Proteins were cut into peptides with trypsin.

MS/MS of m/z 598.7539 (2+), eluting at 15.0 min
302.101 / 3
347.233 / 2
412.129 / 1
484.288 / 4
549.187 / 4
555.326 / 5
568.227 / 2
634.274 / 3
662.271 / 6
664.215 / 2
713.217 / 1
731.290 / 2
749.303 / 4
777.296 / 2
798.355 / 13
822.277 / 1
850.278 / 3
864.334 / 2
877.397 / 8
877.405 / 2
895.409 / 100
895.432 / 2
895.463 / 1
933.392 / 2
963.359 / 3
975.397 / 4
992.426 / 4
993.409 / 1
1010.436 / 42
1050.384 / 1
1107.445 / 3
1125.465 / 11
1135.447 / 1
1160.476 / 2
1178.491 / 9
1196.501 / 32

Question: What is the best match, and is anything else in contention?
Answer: ADDPY[Phospho]AHLSK (confidence 99%)

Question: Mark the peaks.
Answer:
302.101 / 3 b3
347.233 / 2 y3
412.129 / 1 int PY[Phospho]A
484.288 / 4 y4
549.187 / 4 int PY[Phospho]AH
555.326 / 5 y5
568.227 / 2 unassigned
634.274 / 3 unassigned
662.271 / 6 int PY[Phospho]AHL
664.215 / 2 unassigned
713.217 / 1 b6
731.290 / 2 unassigned
749.303 / 4 int PY[Phospho]AHLS
777.296 / 2 unassigned
798.355 / 13 y6
822.277 / 1 a7
850.278 / 3 b7
864.334 / 2 unassigned
877.397 / 8 y7-H2O
877.405 / 2 unassigned
895.409 / 100 y7
895.432 / 2 unassigned
895.463 / 1 unassigned
933.392 / 2 unassigned
963.359 / 3 b8
975.397 / 4 unassigned
992.426 / 4 y8-H2O
993.409 / 1 y8-NH3
1010.436 / 42 y8
1050.384 / 1 unassigned
1107.445 / 3 y9-H2O
1125.465 / 11 y9
1135.447 / 1 unassigned
1160.476 / 2 unassigned
1178.491 / 9 unassigned
1196.501 / 32 prec

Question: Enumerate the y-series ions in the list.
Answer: y3, y4, y5, y6, y7, y8 and y9.

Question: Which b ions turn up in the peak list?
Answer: b3, b6, b7 and b8.

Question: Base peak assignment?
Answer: The peak at m/z 895.409 is the ion y7, which here means the last 7 residues (PYAHLSK), charge 1+.